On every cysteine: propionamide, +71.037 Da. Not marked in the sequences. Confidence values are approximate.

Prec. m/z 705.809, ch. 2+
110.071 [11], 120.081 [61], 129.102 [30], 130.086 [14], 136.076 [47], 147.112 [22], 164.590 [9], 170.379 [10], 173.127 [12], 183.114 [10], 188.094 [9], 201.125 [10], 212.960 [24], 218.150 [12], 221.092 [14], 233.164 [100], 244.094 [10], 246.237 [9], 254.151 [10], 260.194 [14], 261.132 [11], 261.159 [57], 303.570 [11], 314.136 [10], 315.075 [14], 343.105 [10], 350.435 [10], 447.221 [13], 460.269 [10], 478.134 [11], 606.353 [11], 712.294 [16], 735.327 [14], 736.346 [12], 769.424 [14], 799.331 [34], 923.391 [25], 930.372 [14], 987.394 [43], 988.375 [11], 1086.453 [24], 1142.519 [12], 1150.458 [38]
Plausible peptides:
1. LFYGMSSEM(ox)AMK (leaning, 70%)
2. LFYGMSSEMAM(ox)K (doubtful, 30%)
These differ only in where the modification sits.
Organism: Bos taurus
Neutral mass: 1409.603 Da
Assignments (best match):
mz,ion
120.081,immonium F
129.102,y1-H2O+
130.086,y1-NH3+
136.076,immonium Y
147.112,y1+
221.092,YG internal
233.164,a2+
261.159,b2+
712.294,y6+
799.331,y7+
923.391,y9-CH4SO+
930.372,y8+
987.394,y9+
1086.453,y10-CH4SO+
1150.458,y10+

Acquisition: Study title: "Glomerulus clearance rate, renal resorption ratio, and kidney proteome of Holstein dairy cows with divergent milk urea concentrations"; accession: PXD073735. organism=Bos taurus. Sample conditions: strain: German Holstein; material: kidney cortex and medulla; medium: total mixed ration, 15% crude protein. The protease here was trypsin. The instrument in this experiment was Q Exactive HF.